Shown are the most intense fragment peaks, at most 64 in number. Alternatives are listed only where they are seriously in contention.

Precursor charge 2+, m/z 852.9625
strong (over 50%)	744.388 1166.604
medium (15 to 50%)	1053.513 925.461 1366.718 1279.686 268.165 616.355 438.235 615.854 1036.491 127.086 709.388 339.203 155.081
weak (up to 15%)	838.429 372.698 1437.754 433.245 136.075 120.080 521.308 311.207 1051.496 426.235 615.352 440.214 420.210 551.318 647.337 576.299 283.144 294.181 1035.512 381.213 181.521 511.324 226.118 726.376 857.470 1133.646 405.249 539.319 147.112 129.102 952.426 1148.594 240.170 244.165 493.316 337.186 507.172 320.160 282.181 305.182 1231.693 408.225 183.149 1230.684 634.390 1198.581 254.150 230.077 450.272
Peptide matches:
  GPLASIIQSEGTIGSFK - 0.99
Formula: C76H125N19O25
Monoisotopic mass: 1703.9094 Da
Matched intensity: 57%
Bonds covered: 14 of 16
Source protein: Metallo-beta-lactamase domain-containing protein (KIW84_022515, A0A9D4YF41)
Order taken from the database: G1-P2, G11-T12
Identified fragments:
1166.604: y11
1053.513: y10
925.461: y9
1366.718: y13
1279.686: y12
268.165: b3
438.235: y4
1036.491: y10-NH3
127.086: a2
709.388: y7
339.203: b4
155.081: b2
838.429: y8
1437.754: y14
120.080: Imm-F
521.308: b6-H2O
311.207: a4
426.235: b5
551.318: y5
294.181: y2
1035.512: y10-H2O
381.213: y3
511.324: a6
539.319: b6
147.112: y1
129.102: y1-H2O
1148.594: y11-H2O
240.170: a3
282.181: int PLA
408.225: b5-H2O
634.390: b7-H2O

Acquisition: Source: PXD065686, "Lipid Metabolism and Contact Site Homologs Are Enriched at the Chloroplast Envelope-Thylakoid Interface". Source organism: Lathyrus oleraceus. Experimental condition: material: chloroplast membrane fraction; extract: sucrose gradient membrane fraction, in-gel tryptic digest. enzyme=trypsin. Acquisition instrument: Orbitrap Eclipse.